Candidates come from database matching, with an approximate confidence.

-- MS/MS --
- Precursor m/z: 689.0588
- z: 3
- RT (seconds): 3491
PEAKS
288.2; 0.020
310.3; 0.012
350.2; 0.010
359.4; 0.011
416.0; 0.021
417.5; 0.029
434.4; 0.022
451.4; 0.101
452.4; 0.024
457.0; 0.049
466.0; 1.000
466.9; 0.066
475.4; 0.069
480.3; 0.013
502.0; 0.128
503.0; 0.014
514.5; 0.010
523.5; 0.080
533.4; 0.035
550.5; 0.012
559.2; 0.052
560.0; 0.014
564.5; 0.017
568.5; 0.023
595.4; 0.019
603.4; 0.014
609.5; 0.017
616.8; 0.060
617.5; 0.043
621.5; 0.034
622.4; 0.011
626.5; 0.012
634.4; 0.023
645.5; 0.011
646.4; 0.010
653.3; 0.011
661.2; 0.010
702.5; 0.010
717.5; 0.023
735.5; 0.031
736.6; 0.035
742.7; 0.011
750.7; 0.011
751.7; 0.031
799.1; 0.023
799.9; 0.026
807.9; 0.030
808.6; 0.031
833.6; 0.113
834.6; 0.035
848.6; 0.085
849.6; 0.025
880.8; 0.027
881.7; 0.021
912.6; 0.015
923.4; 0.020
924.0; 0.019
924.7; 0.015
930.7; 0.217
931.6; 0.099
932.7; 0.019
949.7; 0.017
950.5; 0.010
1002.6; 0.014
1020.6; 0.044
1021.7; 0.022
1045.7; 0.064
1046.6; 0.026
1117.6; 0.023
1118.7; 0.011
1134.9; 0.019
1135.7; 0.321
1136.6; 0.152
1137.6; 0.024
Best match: [iTRAQ8plex]-EVTTLTADPPDGIK[iTRAQ8plex]
Probability: 0.99
Also possible: none
PTMs: an iTRAQ 8-plex tag on the N-terminus and an iTRAQ 8-plex tag on K14 | Formula: C77[13C]14H153N21[15N]2O30 | Monoisotopic mass: 2064.1564 Da | Precursor error: -0.9 ppm | Backbone bonds with an ion: 11 of 13 | Observed mass: 2064.155 Da | Order not fixed by the main ion series: E1-V2, T6-A7
Marked peaks: 417.5 y5^2, 451.4 y1, 452.4 y1 M+1, 466.0 y6^2, 502.0 b7-18^2, 523.5 y7^2, 533.4 b2, 568.5 b8^2, 616.8 b9^2, 621.5 y3, 622.4 y3 M+1, 634.4 b3, 717.5 b4-18, 735.5 b4, 736.6 y4, 751.7 b12^2, 799.1 b13-18^2, 833.6 y5, 834.6 y5 M+1, 848.6 b5, 849.6 b5 M+1, 930.7 y6, 1020.6 b7, 1021.7 b7 M+1, 1045.7 y7, 1046.6 y7 M+1, 1117.6 b8-18, 1118.7 b8-18 M+1, 1135.7 b8, 1136.6 b8 M+1

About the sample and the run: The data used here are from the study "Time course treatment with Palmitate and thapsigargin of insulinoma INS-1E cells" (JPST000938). The sample was sourced from Rattus rattus. Sample conditions: material: INS-1E insulinoma cells; strain: INS-1E. Digestion: trypsin. Instrument used: LTQ Orbitrap Velos. Fragmentation used: CID. Low-resolution MS/MS; allow 0.5 m/z on fragment masses.